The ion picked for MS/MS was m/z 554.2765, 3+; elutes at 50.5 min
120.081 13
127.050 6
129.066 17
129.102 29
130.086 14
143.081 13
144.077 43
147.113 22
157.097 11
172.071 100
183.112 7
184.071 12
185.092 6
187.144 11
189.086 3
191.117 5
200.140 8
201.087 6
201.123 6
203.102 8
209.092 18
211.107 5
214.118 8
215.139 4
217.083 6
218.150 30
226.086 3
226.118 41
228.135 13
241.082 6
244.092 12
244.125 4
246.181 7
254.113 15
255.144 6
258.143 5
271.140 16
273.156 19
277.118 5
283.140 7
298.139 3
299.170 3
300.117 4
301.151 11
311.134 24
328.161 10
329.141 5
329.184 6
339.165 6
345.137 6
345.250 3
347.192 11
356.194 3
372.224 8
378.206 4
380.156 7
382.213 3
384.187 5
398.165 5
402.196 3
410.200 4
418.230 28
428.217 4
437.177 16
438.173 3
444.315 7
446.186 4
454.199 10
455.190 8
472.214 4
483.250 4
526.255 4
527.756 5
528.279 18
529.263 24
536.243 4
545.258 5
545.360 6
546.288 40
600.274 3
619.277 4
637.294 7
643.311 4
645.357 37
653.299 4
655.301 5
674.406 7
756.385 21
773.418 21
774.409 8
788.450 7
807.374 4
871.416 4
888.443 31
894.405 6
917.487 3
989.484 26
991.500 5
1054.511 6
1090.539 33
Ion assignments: y1 at 147.113; y2 at 218.150; y3 at 347.192; y4 at 418.230; y5 at 546.288; y6 at 645.357; y7 at 773.418; y8 at 888.443; y9 at 989.484; y10 at 1090.539; b1 at 172.071; b2 at 271.140; b3 at 328.161; b5 at 472.214; y1-H2O at 129.102; y1-NH3 at 130.086; y2-H2O at 200.140; y2-NH3 at 201.123; y3-H2O at 329.184; y5-H2O at 528.279; y5-NH3 at 529.263; y7-NH3 at 756.385; y7-H2O²⁺ at 378.206; y8-NH3 at 871.416; b2-NH3 at 254.113; b3-NH3 at 311.134; b4-NH3 at 398.165; b5-NH3 at 455.190; b7-NH3 at 655.301; a1 at 144.077; internal-VG at 157.097; internal-TT-H2O at 185.092; internal-TD-CO at 189.086; internal-AE at 201.087; internal-TT at 203.102; internal-TD at 217.083; internal-QV at 228.135; internal-DQ at 244.092; internal-GVT at 258.143; internal-VQA at 299.170; internal-VGSG at 301.151; internal-QVQ at 356.194; internal-VQAE at 428.217; internal-TTDQ at 446.186
Ranking:
1. [+43.0058]-QVGSGVTTDQVQAEAK (good)
Modified residues: carbamylation on the N-terminus
Elemental formula: C67H113N21O28
Precursor error: +0.8 ppm
Cleavages seen: 14 of 15
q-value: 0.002
Observed mass: 1659.808 Da

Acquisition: Organism: Homo sapiens. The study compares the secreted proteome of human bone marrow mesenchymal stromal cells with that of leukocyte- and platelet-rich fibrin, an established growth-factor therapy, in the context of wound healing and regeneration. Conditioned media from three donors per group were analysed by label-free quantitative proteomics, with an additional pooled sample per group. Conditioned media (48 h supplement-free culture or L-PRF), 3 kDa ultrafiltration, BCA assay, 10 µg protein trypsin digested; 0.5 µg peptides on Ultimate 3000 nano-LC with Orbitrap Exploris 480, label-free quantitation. Recorded for this sample: material: L-PRF conditioned medium; extract: conditioned medium, 3 kDa ultrafiltration. Proteins were cut into peptides with trypsin. Ions fragmented via HCD.